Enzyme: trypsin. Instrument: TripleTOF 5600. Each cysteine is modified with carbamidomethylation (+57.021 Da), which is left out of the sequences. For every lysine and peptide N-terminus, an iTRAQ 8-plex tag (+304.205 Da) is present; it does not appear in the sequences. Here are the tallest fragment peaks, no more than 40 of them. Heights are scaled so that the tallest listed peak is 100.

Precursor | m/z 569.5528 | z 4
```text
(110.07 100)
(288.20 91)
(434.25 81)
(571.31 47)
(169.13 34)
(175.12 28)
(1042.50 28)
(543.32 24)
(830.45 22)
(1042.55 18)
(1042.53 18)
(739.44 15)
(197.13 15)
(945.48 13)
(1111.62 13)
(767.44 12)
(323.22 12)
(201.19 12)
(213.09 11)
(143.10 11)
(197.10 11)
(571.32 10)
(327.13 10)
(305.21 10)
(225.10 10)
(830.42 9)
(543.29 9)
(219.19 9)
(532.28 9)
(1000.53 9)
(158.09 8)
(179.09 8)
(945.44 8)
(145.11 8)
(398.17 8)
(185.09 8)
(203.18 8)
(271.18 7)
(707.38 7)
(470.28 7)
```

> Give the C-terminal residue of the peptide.
R = arginine.

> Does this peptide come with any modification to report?
No modification to report.

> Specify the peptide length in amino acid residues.
The peptide is 17 residues long.

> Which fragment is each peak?
175.12 -> y1 +R, 288.20 -> y2 +L, 532.28 -> y4 +ED, 830.45 -> y7 +NAL, 945.48 -> y8 +D, 1042.53 -> y9 +P, 434.25 -> b1 +E, 571.32 -> b2 +H, 767.44 -> b4 +PV, 158.09 -> y1-NH3, 271.18 -> y2-NH3, 543.32 -> a2, 739.44 -> a4, 169.13 -> int PV-CO, 185.09 -> int PD-CO, 197.10 -> int SH-CO, 197.13 -> int PV, 213.09 -> int PD, 225.10 -> int SH, 327.13 -> int PDN, 398.17 -> int PDNA, 110.07 -> Imm-H

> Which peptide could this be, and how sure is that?
#1 EHPVIESHPDNALEDLR (90%)

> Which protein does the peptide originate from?
NEDD8-activating enzyme E1 regulatory subunit (NAE1, A0ABI7W4F6), residues 168 to 184.

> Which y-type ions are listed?
y1, y2, y4, y7, y8 and y9.

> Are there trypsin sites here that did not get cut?
No site was missed.

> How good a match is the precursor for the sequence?
Theoretical m/z 569.5460; mass error +12.0 ppm.